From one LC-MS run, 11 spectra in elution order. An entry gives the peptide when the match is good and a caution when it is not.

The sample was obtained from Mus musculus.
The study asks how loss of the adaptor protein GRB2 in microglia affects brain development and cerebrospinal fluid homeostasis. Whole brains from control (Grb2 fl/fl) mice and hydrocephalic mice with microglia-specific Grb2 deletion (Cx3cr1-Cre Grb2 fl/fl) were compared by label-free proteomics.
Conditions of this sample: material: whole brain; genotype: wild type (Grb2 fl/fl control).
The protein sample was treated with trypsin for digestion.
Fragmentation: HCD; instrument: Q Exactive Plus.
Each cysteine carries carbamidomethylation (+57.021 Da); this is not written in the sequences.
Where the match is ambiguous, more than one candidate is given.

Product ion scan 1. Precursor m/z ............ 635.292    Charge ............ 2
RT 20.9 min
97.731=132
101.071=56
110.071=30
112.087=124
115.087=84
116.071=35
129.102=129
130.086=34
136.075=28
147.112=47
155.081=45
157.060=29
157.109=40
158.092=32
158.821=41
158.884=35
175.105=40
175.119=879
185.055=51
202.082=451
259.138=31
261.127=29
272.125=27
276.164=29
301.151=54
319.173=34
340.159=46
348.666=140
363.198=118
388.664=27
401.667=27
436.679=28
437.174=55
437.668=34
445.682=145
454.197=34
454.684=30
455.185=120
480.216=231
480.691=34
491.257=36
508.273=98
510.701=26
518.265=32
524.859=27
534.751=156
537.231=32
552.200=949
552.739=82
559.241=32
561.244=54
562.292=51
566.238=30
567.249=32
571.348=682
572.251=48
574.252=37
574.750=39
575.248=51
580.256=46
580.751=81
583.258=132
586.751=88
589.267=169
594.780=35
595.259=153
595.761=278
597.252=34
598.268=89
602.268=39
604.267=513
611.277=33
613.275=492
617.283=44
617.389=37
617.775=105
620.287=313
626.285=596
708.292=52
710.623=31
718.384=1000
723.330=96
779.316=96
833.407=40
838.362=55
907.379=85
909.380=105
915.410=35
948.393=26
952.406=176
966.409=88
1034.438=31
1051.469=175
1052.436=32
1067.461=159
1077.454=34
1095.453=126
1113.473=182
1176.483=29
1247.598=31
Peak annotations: none made
Hits: none found

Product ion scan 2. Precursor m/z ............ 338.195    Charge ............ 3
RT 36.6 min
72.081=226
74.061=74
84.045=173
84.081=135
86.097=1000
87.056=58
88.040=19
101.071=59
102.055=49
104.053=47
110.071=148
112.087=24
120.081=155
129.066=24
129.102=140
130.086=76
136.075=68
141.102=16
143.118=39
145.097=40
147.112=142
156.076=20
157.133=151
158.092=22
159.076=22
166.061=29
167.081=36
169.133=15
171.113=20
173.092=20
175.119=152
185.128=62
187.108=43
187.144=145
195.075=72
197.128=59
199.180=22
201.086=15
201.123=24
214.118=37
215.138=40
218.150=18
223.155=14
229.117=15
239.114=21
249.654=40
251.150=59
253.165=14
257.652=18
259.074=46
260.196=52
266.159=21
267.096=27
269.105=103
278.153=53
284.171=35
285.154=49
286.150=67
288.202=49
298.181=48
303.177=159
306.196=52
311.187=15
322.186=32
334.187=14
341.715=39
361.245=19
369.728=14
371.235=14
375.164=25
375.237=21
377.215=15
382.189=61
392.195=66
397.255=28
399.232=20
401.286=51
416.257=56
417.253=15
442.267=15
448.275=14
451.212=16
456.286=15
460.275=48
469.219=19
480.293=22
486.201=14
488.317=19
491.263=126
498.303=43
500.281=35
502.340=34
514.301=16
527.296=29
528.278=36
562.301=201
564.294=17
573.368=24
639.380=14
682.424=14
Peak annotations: 147.112: y1, 74.061: y1++, 260.196: y2, 361.245: y3, 498.303: y4, 249.654: y4++, 306.196: y5++, 682.424: y6, 341.715: y6++, 129.102: y1-H2O, 130.086: y1-NH3, 480.293: y4-H2O, 87.056: a1, 322.186: internal AIH, 72.081: immonium V, 84.081: immonium K-NH3, 86.097: immonium L/I, 88.040: immonium D, 110.071: immonium H
Hits: {"NDVAIHTLK as its M+2 isotope": 0.85}
Theoretical neutral mass: 1009.5556 Da
Bond coverage: 6 of 8

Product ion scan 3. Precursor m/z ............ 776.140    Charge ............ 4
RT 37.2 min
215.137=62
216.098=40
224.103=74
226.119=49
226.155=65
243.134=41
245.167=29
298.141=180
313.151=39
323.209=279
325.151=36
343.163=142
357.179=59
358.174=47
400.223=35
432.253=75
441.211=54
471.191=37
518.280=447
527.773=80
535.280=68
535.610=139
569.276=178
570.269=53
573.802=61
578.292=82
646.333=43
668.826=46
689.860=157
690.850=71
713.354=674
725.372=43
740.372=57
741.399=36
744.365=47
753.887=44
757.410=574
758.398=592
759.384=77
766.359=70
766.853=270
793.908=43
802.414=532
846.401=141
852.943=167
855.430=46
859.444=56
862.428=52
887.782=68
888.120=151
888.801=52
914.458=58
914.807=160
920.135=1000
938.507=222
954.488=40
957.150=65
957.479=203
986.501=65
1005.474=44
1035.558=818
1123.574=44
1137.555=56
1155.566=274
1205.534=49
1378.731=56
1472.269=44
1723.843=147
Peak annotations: 713.354: y6, 357.179: y6++, 938.507: y8, 1035.558: y9, 518.280: y9++, 646.333: y11++, 1378.731: y12, 689.860: y12++, 753.887: y13++, 802.414: y14++, 535.280: y14+++, 852.943: y15++, 887.782: y25+++, 920.135: y26+++, 343.163: b4, 573.802: y10-NH3++, 793.908: y14-NH3++, 224.103: b3-H2O, 325.151: b4-H2O, 740.372: b16-H2O++, 216.098: internal QS, 226.119: internal PQ, 226.155: internal PK, 313.151: internal PQS, 323.209: internal PPK, 358.174: internal TGQA, 441.211: internal PQSQ, 535.610: y14+++ 13C, 888.120: y25+++ 13C
Hits: {"GSPTPSGTRPTTGQATPQSQQPPKPPEQSR as its M+1 isotope": 0.80, "GSPTPSGTRPTTGQ(+0.98)ATPQSQQPPKPPEQSR": 0.10}
A deamidated peptide is hard to tell from a heavier isotope of the unmodified one.

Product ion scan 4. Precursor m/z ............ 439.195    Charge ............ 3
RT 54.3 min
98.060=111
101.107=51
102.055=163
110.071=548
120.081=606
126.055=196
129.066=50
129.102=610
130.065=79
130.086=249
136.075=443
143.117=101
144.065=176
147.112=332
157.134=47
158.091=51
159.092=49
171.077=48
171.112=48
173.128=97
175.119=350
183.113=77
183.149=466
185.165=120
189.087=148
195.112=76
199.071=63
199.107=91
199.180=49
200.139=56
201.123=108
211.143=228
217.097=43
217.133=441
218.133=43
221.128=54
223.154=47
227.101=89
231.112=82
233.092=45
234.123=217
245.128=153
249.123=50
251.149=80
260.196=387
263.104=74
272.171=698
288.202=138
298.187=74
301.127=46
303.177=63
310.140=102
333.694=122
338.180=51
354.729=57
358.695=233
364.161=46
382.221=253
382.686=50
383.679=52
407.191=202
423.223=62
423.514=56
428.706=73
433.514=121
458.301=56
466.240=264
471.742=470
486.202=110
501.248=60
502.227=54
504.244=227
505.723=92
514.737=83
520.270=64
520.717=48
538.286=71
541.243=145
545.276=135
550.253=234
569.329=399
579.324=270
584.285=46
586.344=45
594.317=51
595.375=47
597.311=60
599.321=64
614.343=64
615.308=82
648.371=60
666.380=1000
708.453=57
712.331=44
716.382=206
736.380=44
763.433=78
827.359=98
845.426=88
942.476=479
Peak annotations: 147.112: y1, 260.196: y2, 428.706: y8++, 514.737: y10++, 550.253: y11++, 129.102: y1-H2O, 130.086: y1-NH3, 505.723: y10-H2O++, 541.243: y11-H2O++, 199.071: b2-H2O, 189.087: a2, 433.514: prec-NH3+++, 101.107: immonium K
Hits: {"DTAGDASESALLK with a calcium ion in place of two protons (+37.947 Da) (unlocalised)": 0.40}

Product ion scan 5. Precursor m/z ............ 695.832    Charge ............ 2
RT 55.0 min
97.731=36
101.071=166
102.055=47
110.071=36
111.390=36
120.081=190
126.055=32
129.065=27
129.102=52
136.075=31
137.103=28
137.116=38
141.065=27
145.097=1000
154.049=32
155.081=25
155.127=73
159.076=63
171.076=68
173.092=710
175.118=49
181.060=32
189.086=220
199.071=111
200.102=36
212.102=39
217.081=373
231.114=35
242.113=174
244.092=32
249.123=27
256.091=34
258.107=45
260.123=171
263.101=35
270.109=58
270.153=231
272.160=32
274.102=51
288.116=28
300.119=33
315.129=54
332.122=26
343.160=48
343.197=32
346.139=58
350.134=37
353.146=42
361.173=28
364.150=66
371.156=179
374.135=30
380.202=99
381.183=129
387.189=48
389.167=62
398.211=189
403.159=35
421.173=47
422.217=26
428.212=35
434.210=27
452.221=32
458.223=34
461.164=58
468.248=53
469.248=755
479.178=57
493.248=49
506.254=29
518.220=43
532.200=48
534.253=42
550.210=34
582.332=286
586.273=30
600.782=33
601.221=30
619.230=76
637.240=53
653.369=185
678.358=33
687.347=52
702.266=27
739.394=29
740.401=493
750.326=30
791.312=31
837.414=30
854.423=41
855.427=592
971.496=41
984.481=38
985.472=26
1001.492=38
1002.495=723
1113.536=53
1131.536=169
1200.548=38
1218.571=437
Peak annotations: 1002.495: y8, 1131.536: y9, 189.086: b2, 260.123: b3, 389.167: b4, 129.102: y1-H2O, 984.481: y8-H2O, 985.472: y8-NH3, 1113.536: y9-H2O, 171.076: b2-H2O, 242.113: b3-H2O, 371.156: b4-H2O, 361.173: a4, 102.055: immonium E, 120.081: immonium F
Hits: {"TSAENDFVTIKK and a calcium ion in place of two protons (+37.947 Da), position not fixed by the fragments": 0.35}

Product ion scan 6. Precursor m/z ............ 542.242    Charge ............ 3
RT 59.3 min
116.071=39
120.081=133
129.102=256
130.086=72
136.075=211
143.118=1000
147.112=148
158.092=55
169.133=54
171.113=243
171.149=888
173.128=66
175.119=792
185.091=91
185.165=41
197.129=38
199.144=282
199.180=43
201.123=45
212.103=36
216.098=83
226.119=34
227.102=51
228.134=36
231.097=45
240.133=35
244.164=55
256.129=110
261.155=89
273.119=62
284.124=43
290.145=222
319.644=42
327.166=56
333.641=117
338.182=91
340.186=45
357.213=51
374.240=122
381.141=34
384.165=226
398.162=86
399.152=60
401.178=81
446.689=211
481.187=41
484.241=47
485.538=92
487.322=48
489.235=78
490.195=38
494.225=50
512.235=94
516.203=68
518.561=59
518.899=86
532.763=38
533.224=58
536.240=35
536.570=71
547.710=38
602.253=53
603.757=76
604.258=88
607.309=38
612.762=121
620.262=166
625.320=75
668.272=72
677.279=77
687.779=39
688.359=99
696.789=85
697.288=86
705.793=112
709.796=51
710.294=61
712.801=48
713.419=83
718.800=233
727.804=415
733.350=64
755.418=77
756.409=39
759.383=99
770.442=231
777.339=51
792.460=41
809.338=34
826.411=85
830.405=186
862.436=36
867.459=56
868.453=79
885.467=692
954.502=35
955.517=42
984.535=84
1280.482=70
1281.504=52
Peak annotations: 175.119: y1, 290.145: y2, 533.224: y4, 620.262: y5, 733.350: y6, 830.405: y7, 612.762: y10++, 677.279: y11++, 727.804: y12++, 485.538: y12+++, 777.339: y13++, 518.561: y13+++, 171.113: b2, 158.092: y1-NH3, 273.119: y2-NH3, 401.178: y3-H2O, 516.203: y4-NH3, 602.253: y5-H2O, 490.195: y8-H2O++, 547.710: y9-NH3++, 603.757: y10-H2O++, 668.272: y11-H2O++, 718.800: y12-H2O++, 143.118: a2, 244.164: a3, 536.240: prec-H2O+++, 536.570: prec-NH3+++, 518.899: y13+++ 13C, 604.258: y10-H2O++ 13C
Hits: {"AVTELNEPLSNEDR plus a calcium ion in place of two protons (+37.947 Da), site not determined": 0.90}

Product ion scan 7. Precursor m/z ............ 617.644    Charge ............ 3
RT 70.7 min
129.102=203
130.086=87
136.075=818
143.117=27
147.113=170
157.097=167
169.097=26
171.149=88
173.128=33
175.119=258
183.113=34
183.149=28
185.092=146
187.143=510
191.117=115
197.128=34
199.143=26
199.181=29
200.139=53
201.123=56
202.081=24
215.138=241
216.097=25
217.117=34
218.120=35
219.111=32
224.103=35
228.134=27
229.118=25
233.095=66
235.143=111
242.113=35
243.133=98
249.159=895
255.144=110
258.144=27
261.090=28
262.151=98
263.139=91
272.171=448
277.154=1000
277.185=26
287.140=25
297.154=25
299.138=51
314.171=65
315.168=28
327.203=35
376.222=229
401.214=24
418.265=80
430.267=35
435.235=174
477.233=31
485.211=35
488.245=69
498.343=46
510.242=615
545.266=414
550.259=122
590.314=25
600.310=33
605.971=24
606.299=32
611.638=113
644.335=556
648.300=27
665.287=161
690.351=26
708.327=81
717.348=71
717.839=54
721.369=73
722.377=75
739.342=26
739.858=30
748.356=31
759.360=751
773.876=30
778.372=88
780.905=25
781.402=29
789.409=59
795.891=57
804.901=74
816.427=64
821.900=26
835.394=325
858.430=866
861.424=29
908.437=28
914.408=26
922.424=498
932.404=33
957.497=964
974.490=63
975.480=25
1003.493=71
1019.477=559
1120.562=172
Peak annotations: 147.113: y1, 418.265: y4, 748.356: y13++, 804.901: y14++, 243.133: b2, 773.876: b13++, 129.102: y1-H2O, 130.086: y1-NH3, 201.123: y4-NH3++, 739.342: y13-H2O++, 795.891: y14-H2O++, 708.327: b12-H2O++, 215.138: a2, 611.638: prec-H2O+++
Hits: {"ELIEQLQNKPSDLGTK with a calcium ion in place of two protons (+37.947 Da) (unlocalised)": 0.40}

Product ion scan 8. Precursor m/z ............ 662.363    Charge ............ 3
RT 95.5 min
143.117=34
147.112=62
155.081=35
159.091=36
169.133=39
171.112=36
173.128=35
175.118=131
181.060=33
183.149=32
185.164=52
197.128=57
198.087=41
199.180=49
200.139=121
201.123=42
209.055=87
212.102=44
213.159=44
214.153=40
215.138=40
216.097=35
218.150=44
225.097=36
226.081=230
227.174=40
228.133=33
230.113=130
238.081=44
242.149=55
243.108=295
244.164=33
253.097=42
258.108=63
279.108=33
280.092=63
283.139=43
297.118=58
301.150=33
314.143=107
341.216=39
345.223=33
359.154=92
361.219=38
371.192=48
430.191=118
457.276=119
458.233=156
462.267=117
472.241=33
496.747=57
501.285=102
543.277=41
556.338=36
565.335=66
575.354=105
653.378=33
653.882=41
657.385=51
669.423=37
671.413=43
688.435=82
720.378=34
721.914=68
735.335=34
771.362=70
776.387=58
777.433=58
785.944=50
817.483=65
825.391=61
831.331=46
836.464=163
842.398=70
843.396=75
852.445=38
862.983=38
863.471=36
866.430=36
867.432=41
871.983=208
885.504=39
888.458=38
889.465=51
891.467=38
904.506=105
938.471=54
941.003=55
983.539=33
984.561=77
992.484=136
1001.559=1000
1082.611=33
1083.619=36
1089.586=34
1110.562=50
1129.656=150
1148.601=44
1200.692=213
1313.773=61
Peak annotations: 175.118: y1, 361.219: y3, 462.267: y4, 575.354: y5, 688.435: y6, 817.483: y7, 904.506: y8, 1001.559: y9, 501.285: y9++, 1129.656: y10, 565.335: y10++, 1200.692: y11, 1313.773: y12, 657.385: y12++, 721.914: y13++, 785.944: y14++, 836.464: y15++, 871.983: y16++, 243.108: b2, 314.143: b3, 671.413: y6-NH3, 983.539: y9-H2O, 777.433: y14-NH3++, 862.983: y16-H2O++, 863.471: y16-NH3++, 225.097: b2-H2O, 226.081: b2-NH3, 297.118: b3-NH3, 197.128: internal LT-H2O, 199.180: internal LL-CO, 200.139: internal AK, 212.102: internal TQ-H2O, 215.138: internal LT, 227.174: internal LL, 230.113: internal TQ, 258.108: internal QE, 283.139: internal QAT-H2O, 301.150: internal QAT, 359.154: internal TQE, 371.192: internal QEI, 430.191: internal ATQE, 472.241: internal TQEI
Hits: {"NQATQEIAKPSELLTSVR": 0.99}
Theoretical neutral mass: 1984.0589 Da
Bond coverage: 15 of 17
Peptide ends: one end was not made by the enzyme

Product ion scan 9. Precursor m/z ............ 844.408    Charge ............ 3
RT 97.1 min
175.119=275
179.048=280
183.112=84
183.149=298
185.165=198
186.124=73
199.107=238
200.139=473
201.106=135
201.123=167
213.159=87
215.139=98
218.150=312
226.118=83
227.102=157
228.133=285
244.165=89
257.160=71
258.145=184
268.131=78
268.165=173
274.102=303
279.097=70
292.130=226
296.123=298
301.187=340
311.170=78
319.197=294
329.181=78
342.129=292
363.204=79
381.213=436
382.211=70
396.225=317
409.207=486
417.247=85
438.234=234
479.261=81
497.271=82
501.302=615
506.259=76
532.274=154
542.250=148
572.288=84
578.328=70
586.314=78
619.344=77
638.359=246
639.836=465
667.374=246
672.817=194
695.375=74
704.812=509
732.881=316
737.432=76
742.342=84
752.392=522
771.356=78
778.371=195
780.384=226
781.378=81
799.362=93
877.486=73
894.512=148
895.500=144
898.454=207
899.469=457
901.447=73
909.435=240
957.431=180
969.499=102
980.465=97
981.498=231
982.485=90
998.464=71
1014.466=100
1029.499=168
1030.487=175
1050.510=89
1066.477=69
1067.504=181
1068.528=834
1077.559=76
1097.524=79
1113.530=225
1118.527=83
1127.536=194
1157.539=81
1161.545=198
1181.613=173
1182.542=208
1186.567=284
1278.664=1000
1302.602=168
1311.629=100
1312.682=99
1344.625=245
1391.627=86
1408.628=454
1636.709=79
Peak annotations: 218.150: y2, 319.197: y3, 780.384: y7, 909.435: y8, 980.465: y9, 1067.504: y10, 1182.542: y11, 1408.628: y13, 704.812: y13++, 1636.709: y15, 228.133: b2, 396.225: b4, 894.512: b9, 201.123: y2-NH3, 301.187: y3-H2O, 501.302: y5-H2O, 1118.527: y11-CH4SO, 1344.625: y13-CH4SO, 1391.627: y13-NH3, 672.817: y13-CH4SO++, 877.486: b9-NH3, 200.139: a2, 268.165: internal PAV, 274.102: internal DSA, 311.170: internal VQT-H2O, 329.181: internal VQT, 342.129: internal PED, 497.271: internal PAVQT
Hits: {"NLPAVQTVAPMPEDSAENM(+15.99)SITAK as its M+1 isotope": 0.80, "NLPAVQ(+0.98)TVAPMPEDSAENM(+15.99)SITAK": 0.10}
A deamidated peptide is hard to tell from a heavier isotope of the unmodified one.

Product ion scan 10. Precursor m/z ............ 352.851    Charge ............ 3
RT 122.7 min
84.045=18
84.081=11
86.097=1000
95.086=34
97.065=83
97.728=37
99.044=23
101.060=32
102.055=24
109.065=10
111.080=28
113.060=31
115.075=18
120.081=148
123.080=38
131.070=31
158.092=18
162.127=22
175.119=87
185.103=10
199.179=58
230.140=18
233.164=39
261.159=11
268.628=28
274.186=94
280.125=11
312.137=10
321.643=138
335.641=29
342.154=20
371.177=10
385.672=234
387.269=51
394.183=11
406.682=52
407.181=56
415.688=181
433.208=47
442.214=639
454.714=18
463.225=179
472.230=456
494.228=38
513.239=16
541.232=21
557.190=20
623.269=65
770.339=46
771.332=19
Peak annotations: 175.119: y1, 274.186: y2, 387.269: y3, 342.154: y5++, 415.688: y6++, 472.230: y7++, 158.092: y1-NH3, 268.628: y4-H2O++, 406.682: y6-H2O++, 463.225: y7-H2O++, 199.179: a2, 233.164: internal LF-CO, 261.159: internal LF, 557.190: internal LFEE(+37.95), 84.045: immonium E-H2O, 86.097: immonium L/I, 102.055: immonium E, 120.081: immonium F
Hits: {"LLFEELVR with a calcium ion in place of two protons (+37.947 Da) (unlocalised)": 0.90}

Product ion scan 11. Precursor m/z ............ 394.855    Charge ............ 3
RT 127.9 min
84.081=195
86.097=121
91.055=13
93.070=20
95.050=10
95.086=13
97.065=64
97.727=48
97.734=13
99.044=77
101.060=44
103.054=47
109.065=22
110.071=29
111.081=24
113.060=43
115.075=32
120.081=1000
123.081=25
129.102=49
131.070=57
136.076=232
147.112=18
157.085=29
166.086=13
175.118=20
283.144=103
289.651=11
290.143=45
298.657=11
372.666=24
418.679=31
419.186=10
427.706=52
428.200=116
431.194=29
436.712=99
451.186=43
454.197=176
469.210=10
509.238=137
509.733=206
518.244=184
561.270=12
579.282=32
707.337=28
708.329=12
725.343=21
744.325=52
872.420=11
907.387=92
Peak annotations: 147.112: y1, 725.343: y6, 872.420: y7, 436.712: y7++, 518.244: y8++, 129.102: y1-H2O, 707.337: y6-H2O, 708.329: y6-NH3, 427.706: y7-H2O++, 428.200: y7-NH3++, 509.238: y8-H2O++, 509.733: y8-NH3++, 283.144: a2, 84.081: immonium K-NH3, 86.097: immonium L/I, 120.081: immonium F, 136.076: immonium Y
Hits: {"FYFENLLAK and a calcium ion in place of two protons (+37.947 Da), position not fixed by the fragments": 0.90}